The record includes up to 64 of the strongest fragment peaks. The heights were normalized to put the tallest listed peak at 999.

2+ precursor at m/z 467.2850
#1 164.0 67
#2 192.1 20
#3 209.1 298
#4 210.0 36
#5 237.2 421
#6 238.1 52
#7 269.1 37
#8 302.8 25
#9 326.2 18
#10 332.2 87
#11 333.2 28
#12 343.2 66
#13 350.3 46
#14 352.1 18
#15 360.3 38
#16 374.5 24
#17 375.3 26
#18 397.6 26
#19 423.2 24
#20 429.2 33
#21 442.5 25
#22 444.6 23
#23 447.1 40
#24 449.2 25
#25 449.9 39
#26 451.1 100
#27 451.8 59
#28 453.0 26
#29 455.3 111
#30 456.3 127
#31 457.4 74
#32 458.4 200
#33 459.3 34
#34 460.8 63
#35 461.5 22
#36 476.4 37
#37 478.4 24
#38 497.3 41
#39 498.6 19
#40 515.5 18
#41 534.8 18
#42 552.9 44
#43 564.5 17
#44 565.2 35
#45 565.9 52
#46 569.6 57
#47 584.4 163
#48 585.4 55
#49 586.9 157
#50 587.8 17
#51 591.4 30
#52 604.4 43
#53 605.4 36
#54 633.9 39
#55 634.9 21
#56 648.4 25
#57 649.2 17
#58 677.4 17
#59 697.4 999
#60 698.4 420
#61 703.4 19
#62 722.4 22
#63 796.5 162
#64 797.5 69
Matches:
1. HVLQLPAR - 0.98
Formula: C42H72N14O10
Calculated mass: 932.5556 Da
Neutral mass: 932.555 Da
Residues whose order the peaks leave open: P6-R8
Peak identities: a2 (209.1), b2 (237.2), b3-H2O (332.2), y3 (343.2), b3 (350.3), y4 (456.3), p-H2O^2+ (458.4), b4 (478.4), y5 (584.4), y5 iso1 (585.4), b5 (591.4), y6 (697.4), y6 iso1 (698.4), y7 (796.5), y7 iso1 (797.5)

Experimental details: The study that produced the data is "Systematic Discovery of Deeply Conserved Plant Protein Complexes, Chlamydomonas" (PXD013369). The sample comes from Chlamydomonas reinhardtii. Co-fractionation mass spectrometry (CF-MS) of Chlamydomonas reinhardtii native protein extracts, used to find conserved plant protein complexes. Whole-organism extract of strain UTEX 90 was separated by size exclusion and by ion exchange chromatography. An attempted nuclear extract of the cell-wall-less strain UTEX 2337 was separated by size exclusion. Each fraction was analysed by LC-MS/MS. The sample: run type: fraction series; strain: UTEX 2337 (cell wall-less); material: whole cells; extract: nuclear extract (CelLytic PN kit); method: size exclusion fractionation (BioSep-SEC-s4000), Orbitrap Fusion; fraction: 27. For digestion, trypsin was used. Fragment masses are of low resolution, good to about 0.5 m/z.